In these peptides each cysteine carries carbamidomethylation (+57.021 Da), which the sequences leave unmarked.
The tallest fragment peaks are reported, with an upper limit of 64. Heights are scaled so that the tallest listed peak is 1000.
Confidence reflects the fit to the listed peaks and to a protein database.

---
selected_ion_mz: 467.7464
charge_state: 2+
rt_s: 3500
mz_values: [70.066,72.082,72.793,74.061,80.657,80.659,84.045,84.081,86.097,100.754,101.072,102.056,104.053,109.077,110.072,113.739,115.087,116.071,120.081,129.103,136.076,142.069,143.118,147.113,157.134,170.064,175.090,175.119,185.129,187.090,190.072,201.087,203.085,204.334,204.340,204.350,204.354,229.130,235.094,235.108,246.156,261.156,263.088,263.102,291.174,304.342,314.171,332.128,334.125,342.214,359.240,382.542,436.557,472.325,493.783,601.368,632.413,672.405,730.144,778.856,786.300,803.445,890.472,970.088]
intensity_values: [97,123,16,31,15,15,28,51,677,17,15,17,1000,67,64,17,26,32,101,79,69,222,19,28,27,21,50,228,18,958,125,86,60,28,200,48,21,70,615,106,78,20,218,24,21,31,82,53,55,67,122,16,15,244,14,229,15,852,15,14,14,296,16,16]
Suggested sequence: MMAEILAR (confidence 0.99)
Calculated monoisotopic mass: 933.4776 Da | Mass error: +0.7 ppm | Backbone bonds with an ion: 7 of 7 | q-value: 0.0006 | Neutral mass: 933.478 Da
Ions assigned:
- 175.119: y1
- 246.156: y2
- 359.240: y3
- 472.325: y4
- 601.368: y5
- 672.405: y6
- 803.445: y7
- 263.088: b2
- 334.125: b3
- 229.130: y2-NH3
- 342.214: y3-NH3
- 235.094: a2
- 157.134: int. LA-CO
- 175.090: int. MA-CO
- 185.129: int. LA
- 201.087: int. AE
- 203.085: int. MA
- 314.171: int. AEI
- 332.128: int. MAE
- 84.045: imm(E-H2O)
- 86.097: imm(L/I)
- 102.056: imm(E)
- 104.053: imm(M)

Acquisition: Digestion protease: trypsin. The measurements were made on Q Exactive.